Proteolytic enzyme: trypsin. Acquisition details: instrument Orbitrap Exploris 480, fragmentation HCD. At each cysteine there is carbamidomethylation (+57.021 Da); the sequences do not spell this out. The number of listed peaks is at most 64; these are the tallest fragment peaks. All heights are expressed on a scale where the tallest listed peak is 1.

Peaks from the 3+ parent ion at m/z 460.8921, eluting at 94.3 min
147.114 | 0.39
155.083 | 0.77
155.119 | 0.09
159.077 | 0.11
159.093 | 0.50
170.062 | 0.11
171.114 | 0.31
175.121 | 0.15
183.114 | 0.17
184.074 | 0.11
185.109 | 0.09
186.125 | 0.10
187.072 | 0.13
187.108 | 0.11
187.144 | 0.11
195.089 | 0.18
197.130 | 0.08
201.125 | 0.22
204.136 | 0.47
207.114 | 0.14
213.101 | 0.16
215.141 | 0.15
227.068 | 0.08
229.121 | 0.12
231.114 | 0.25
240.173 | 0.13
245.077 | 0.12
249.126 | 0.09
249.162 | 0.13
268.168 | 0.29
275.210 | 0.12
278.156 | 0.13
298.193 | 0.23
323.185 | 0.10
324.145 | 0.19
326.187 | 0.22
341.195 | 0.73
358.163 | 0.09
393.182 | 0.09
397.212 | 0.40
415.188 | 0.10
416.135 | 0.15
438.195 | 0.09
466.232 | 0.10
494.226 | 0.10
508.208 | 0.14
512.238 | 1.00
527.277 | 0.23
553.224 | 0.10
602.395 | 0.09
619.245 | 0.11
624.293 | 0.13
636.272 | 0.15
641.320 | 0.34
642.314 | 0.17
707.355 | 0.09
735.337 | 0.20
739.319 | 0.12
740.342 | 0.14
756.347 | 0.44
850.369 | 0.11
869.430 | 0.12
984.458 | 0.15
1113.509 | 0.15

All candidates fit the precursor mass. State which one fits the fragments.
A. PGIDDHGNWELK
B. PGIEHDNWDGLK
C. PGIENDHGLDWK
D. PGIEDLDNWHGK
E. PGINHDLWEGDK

Candidate D. Matched b and y ions: 5 for A, 7 for B, 7 for C, 14 for D and 5 for E.

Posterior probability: 0.99
Explained peaks:
y1 147.114
b2 155.083
Imm-W 159.093
internal GI 171.114
y2-18 186.125
y2-17 187.108
internal HG 195.089
internal DL-28 201.125
y2 204.136
internal ED-18 227.068
internal DL 229.121
a3 240.173
internal ED 245.077
b3 268.168
y3-18 323.185
internal WH 324.145
y3 341.195
internal IED 358.163
b4 397.212
internal GIED 415.188
b5-18 494.226
b5 512.238
y4 527.277
y5-17 624.293
y5 641.320
y11(2+) 642.314
y6-17 739.319
y6 756.347
y7 869.430
y8 984.458
y9 1113.509